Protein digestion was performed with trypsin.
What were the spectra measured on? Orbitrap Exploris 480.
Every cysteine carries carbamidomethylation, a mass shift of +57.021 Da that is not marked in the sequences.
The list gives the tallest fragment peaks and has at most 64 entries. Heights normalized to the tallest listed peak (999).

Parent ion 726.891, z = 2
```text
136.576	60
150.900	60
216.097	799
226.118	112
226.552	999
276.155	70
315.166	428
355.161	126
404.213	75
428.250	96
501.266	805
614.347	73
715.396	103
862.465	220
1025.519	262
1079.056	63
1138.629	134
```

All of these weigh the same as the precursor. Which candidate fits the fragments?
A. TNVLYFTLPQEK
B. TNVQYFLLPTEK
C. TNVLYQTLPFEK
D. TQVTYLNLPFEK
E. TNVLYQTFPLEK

The peptide is TNVLYFTLPQEK (A). Per candidate, the matched b and y ions number 10 for A, 4 for B, 7 for C, 1 for D and 7 for E.

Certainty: secure, 99%
Peak labels: b2 216.097, int. PQ 226.118, y2 276.155, b3 315.166, int. PQE 355.161, y3 404.213, b4 428.250, y4 501.266, y5 614.347, y6 715.396, y7 862.465, y8 1025.519